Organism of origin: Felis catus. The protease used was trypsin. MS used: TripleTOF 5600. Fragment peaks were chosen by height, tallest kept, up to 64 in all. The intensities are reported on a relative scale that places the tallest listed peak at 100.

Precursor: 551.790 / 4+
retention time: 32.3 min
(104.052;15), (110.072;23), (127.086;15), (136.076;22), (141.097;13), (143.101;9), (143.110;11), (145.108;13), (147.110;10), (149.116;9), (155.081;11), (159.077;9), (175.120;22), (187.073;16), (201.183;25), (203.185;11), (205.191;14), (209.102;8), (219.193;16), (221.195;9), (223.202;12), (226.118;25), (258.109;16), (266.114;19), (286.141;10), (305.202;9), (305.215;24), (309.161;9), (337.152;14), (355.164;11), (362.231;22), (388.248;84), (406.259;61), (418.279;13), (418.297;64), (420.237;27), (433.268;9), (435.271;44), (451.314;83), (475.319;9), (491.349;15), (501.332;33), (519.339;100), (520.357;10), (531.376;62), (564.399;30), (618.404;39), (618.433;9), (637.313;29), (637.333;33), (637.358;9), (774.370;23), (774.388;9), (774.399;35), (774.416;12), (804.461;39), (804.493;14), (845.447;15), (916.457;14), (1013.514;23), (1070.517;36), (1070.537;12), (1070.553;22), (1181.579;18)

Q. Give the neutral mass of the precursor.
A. The m/z less the proton mass (1.00728), all multiplied by 4, is 2203.131 Da.

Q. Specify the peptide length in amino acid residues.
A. 18 residues long.

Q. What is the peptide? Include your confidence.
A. [+304.2054]-TIVADAMQGPAAHSDLFR
Reliability: 99%

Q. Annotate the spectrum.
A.
175.120 y1 +R
435.271 y3 +LF
637.333 y5 +SD
774.388 y6 +H
916.457 y8 +AA
1013.514 y9 +P
1070.537 y10 +G
406.259 b1 +[+304.2054]-T
519.339 b2 +I
618.404 b3 +V
804.461 b5 +AD
1181.579 y11-NH3
501.332 b2-H2O
491.349 a2
226.118 internal GPA
258.109 internal ADA
286.141 internal VAD
104.052 imm(M)
110.072 imm(H)
305.215 tag ion

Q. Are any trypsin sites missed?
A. No, none.